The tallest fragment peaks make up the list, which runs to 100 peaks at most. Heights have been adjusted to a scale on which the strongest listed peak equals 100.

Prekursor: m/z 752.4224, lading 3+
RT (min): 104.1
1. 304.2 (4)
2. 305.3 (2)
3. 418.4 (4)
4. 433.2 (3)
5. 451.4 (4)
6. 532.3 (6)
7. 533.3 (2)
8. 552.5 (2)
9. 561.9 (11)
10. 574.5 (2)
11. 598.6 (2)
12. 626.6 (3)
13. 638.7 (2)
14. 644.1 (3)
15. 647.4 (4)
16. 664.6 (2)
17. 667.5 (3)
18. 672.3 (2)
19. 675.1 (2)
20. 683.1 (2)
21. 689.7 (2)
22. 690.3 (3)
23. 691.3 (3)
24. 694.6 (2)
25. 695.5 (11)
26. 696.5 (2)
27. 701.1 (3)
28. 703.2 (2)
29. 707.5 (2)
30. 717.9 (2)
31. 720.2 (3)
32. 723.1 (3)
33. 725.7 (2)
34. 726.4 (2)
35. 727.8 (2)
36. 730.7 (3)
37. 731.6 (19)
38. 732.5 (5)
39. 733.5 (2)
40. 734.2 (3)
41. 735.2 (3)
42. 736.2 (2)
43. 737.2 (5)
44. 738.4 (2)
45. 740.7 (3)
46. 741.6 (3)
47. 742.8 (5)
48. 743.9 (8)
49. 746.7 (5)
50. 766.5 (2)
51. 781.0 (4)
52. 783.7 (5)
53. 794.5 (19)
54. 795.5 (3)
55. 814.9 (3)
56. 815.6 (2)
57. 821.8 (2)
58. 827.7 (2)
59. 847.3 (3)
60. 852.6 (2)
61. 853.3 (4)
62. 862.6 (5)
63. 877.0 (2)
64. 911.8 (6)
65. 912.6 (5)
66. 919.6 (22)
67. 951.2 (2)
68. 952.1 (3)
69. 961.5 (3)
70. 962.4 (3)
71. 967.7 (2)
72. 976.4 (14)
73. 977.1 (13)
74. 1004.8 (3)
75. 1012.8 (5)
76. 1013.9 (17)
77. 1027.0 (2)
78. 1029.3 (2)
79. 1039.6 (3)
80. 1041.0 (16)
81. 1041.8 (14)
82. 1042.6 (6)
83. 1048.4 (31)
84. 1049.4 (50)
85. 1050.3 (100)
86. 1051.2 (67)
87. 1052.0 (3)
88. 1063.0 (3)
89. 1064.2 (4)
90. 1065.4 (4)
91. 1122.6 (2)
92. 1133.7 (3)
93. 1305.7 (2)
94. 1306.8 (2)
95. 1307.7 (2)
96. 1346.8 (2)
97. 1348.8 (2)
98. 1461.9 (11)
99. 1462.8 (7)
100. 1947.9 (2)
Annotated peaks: 304.2 y2 +ER; 433.2 y3 +E; 690.3 y5 +QE; 1122.6 y6 +K[TMTpro]; 561.9 y6²⁺; 626.6 y7²⁺ +E; 683.1 y8²⁺ +L; 1461.9 y9 +P; 731.6 y9²⁺; 781.0 y10²⁺ +V; 862.6 y11²⁺ +Y; 919.6 y12²⁺ +N; 418.4 b1 +[TMTpro]-L; 532.3 b2 +N; 695.5 b3 +Y; 794.5 b4 +V; 1004.8 b6 +PL; 1133.7 b7 +E; 783.7 b8²⁺ +K[TMTpro]; 976.4 b11²⁺ +QEE; 1041.0 b12²⁺ +E; 1346.8 y8-H2O; 667.5 a3; 766.5 a4; 533.3 b2 13C; 696.5 b3 13C; 795.5 b4 13C; 1462.8 y9 13C
Best candidate: [TMTpro]-LNYVPLEK[TMTpro]QEEER
Probability correct: 99%
PTMs: a TMTpro tag on the N-terminus and a TMTpro tag on K8 | Molecular formula: C88[13C]14H165N21[15N]4O31 | Theoretical neutral mass: 2254.2454 Da | Precursor mass error: -0.0 ppm | Explained intensity: 28% | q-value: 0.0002 | Protein: Probable ATP-dependent RNA helicase DDX46 (DDX46, Q7L014) | Location: 908-920 | Taxon: Homo sapiens | Residues the ladder does not order: Q9-E10

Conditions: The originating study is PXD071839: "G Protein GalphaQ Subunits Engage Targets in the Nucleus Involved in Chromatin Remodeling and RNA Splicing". Sample source (organism): Homo sapiens. Sample conditions: strain: HEK293A; material: cells; extract: streptavidin pulldown of biotinylated proteins; multiplexed conditions: Galphaq(Q209L)-TurboID, Galphaq(wild type)-TurboID, TurboID-CaaX control. Digestion enzyme: trypsin. The spectra come from Orbitrap Fusion, and fragmentation was by CID. Fragment tolerance: 0.5 m/z.